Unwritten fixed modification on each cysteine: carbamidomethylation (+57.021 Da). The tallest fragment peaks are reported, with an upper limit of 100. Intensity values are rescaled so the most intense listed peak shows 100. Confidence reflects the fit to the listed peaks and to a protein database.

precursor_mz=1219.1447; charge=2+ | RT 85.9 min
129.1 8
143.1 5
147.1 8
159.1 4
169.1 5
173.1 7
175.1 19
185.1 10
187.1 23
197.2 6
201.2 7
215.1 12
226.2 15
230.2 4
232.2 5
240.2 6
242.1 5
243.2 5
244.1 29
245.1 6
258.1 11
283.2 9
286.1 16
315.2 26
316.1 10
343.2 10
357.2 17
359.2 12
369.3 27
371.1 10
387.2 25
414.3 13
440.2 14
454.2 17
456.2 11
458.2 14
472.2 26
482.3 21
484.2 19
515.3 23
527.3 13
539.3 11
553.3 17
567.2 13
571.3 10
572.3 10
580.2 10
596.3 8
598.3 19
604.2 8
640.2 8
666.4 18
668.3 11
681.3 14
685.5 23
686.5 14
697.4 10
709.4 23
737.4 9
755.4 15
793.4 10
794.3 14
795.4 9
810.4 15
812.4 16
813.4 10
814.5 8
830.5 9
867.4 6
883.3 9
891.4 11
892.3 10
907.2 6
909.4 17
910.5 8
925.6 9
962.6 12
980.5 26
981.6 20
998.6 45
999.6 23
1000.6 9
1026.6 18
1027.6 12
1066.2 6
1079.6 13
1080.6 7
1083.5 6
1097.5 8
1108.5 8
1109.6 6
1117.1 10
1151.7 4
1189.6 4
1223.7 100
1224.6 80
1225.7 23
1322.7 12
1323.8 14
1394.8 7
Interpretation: TIDGIADGSLTAVPQPSEGITVAPK (almost certain)
Mods: none; Calculated monoisotopic mass: 2436.2748 Da; Mass error: +0.0 ppm; Share of listed intensity explained: 48%; Bond coverage: 15 of 24; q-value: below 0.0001; Protein's organism: Mycolicibacterium smegmatis; Residues whose order the peaks leave open: T1-I2, D3-G4, I5-A6, D7-S9, L10-T11, P14-Q15, P16-S17, G19-I20
Matched peaks:
mz,ion
129.1,y(1)-H2O
147.1,y(1)
187.1,a(2)
197.2,b(2)-H2O
215.1,b(2)
226.2,y(2)-H2O
244.1,y(2)
315.2,y(3)
359.2,a(4)
369.3,b(4)-H2O
387.2,b(4)
414.3,y(4)
472.2,a(5)
482.3,b(5)-H2O
515.3,y(5)
553.3,b(6)-H2O
571.3,b(6)
668.3,b(7)-H2O
685.5,y(7)
697.4,y(14)^2
812.4,b(9)-H2O
813.4,b(9)-H2O iso1
814.5,y(8)
830.5,b(9)
998.6,y(10)
999.6,y(10) iso1
1026.6,b(11)-H2O
1027.6,b(11)-H2O iso1
1097.5,b(12)-H2O
1223.7,y(12)
1224.6,y(12) iso1
1322.7,y(13)

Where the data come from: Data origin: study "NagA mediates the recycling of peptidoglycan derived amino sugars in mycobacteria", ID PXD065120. The material is from Mycolicibacterium smegmatis. Sample conditions: material: whole cells; medium: Middlebrook 7H9; time: mid-exponential phase (OD600 0.8); genotype: nagA deletion mutant. The peptides come from proteins digested with trypsin. Note that the instrument was Orbitrap Fusion. Low-resolution MS/MS; allow 0.5 m/z on fragment masses.